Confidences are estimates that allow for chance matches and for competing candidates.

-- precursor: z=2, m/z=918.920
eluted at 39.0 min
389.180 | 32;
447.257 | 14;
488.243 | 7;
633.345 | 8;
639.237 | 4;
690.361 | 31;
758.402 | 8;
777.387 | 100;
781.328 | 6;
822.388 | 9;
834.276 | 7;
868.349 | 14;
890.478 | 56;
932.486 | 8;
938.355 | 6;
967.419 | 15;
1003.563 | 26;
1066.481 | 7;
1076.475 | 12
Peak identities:
y6: 777.387
y7: 890.478
y8: 1003.563
b8: 834.276
Assignment: NEGST[Phospho]GHAILC[Carbamidomethyl]DNLKK
How sure: very weak, 35%
Competing matches: NEGS[Phospho]TGHAILC[Carbamidomethyl]DNLKK [very weak, 25%]
These differ only in where the modification sits.
Measured neutral mass: 1835.825 Da

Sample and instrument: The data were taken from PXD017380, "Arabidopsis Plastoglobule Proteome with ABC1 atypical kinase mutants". Sample species: Arabidopsis thaliana. Recorded for this sample: strain: Col-0; time: 2.5 weeks growth; medium: soil, 16 hour photoperiod. Enzymatic digestion was performed using trypsin. Instrument of acquisition: Q Exactive.